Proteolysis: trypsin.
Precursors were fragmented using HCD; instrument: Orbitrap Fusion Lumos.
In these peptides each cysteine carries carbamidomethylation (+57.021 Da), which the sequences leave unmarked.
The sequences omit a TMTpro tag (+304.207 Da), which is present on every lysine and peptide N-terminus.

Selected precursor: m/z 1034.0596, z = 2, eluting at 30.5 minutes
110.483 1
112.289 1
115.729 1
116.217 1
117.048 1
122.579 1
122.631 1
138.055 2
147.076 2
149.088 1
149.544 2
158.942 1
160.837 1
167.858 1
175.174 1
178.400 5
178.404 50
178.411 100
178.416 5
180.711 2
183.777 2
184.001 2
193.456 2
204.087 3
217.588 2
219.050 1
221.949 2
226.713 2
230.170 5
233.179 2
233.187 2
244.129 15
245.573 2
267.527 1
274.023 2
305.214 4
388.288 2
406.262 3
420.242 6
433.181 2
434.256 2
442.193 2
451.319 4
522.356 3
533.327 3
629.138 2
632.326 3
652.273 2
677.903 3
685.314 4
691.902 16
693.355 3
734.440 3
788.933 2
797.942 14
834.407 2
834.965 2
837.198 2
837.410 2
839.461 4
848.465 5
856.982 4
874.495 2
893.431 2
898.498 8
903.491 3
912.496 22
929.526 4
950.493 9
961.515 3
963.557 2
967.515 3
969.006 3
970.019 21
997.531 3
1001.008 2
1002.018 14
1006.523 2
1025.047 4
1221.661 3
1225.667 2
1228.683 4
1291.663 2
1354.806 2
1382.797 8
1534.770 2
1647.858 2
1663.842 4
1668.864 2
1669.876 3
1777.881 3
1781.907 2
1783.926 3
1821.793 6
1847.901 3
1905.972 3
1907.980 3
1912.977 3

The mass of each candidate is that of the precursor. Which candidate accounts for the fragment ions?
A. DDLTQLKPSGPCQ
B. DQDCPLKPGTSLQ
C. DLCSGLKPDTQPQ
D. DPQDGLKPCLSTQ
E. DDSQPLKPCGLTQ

Final answer: C, DLCSGLKPDTQPQ. A count of matched b and y ions gives 3 for A, 3 for B, 14 for C, 3 for D and 3 for E.

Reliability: very high, 99%
Labelled peaks:
147.076,y1
244.129,y2
685.314,y6
1647.858,y12
420.242,b1
533.327,b2
693.355,b3
837.410,b5
950.493,b6
1382.797,b7
691.902,b7^2+
797.942,b9^2+
848.465,b10^2+
912.496,b11^2+
788.933,b9-H2O^2+
839.461,b10-H2O^2+
903.491,b11-H2O^2+
1354.806,a7
1025.047,prec-H2O^2+
442.193,int. PDTQ
305.214,intact tag